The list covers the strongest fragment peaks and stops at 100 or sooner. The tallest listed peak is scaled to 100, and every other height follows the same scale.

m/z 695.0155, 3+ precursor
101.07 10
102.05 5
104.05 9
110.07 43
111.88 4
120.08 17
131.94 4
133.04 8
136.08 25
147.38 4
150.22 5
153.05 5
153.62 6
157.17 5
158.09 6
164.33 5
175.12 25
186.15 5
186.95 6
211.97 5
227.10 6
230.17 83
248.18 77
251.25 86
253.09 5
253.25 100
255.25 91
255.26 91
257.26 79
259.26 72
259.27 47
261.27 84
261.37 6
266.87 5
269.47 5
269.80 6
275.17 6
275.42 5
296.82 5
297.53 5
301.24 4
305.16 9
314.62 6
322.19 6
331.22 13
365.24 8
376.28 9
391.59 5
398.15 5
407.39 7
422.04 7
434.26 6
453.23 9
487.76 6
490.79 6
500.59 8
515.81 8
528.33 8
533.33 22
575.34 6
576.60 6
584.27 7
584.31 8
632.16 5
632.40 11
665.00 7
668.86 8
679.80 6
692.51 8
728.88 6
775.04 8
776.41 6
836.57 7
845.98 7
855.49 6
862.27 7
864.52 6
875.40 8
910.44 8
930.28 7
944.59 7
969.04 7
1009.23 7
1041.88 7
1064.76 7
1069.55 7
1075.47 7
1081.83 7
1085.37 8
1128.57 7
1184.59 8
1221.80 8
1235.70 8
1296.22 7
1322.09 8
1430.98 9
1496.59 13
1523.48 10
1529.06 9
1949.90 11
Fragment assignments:
175.12,y1
322.19,y2
453.23,y3
584.27,y4
875.40,y6
1075.47,y8
1496.59,y11
668.86,b7^2
158.09,y1-NH3
305.16,y2-NH3
101.07,imm(Q)
102.05,imm(E)
104.05,imm(M)
120.08,imm(F)
133.04,imm(C(cam))
136.08,imm(Y)
230.17,tag ion
Rank 1: [TMT6plex]-K[TMT6plex]FNC[Carbamidomethyl]AEQYMMFR (highly likely, 90%)
Modifications: a TMT 6/10/11-plex tag on the N-terminus, a TMT 6/10/11-plex tag on K1 and carbamidomethylation on C4
Molecular formula: C87[13C]8H145N21[15N]2O23S3
Error: -0.4 ppm
Share of listed intensity explained: 17%
Bonds covered: 8 of 11
Protein's organism: Mytilus galloprovincialis
Order not fixed by the main ion series: F2-C4, A5-E6

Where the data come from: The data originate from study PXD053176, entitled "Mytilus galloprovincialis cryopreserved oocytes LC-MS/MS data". Sample species: Mytilus galloprovincialis. Sample conditions: material: oocytes; multiplexed conditions: seawater control, DMSO 1.5 M, ethylene glycol 1.5 M, each cryoprotectant with flash freezing or monitored slow freezing; fraction: 7. For digestion, trypsin was used. Spectra were acquired on LTQ Orbitrap Elite.